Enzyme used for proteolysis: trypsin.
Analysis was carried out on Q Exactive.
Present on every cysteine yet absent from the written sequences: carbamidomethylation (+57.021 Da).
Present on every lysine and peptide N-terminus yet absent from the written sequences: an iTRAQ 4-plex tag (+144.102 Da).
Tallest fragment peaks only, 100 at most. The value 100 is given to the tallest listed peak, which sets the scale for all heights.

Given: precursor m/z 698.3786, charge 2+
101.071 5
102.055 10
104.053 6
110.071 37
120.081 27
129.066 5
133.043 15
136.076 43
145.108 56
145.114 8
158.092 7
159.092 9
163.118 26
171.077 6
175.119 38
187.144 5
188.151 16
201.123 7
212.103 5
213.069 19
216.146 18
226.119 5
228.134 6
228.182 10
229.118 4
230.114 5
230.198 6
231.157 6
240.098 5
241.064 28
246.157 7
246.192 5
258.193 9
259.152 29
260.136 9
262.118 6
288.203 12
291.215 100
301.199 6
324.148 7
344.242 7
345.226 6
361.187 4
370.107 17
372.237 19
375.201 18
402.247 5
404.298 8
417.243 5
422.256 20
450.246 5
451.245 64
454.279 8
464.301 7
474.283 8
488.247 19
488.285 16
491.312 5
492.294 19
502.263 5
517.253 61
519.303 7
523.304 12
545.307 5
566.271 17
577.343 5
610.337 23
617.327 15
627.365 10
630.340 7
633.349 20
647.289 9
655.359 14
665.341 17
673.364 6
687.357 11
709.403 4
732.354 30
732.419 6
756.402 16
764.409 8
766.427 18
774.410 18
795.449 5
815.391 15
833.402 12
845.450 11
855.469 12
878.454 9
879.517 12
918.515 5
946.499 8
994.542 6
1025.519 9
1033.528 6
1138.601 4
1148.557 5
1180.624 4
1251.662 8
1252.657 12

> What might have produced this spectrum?
AWDIGVSTMK (99%)

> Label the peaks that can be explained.
291.215 y1+ +K | 422.256 y2+ +M | 523.304 y3+ +T | 610.337 y4+ +S | 709.403 y5+ +V | 766.427 y6+ +G | 879.517 y7+ +I | 994.542 y8+ +D | 1180.624 y9+ +W | 216.146 b1+ +A | 517.253 b3+ +WD | 630.340 b4+ +I | 687.357 b5+ +G | 375.201 y6-NH3++ | 188.151 a1+ | 104.053 imm. M | 159.092 imm. W | 145.108 cleaved tag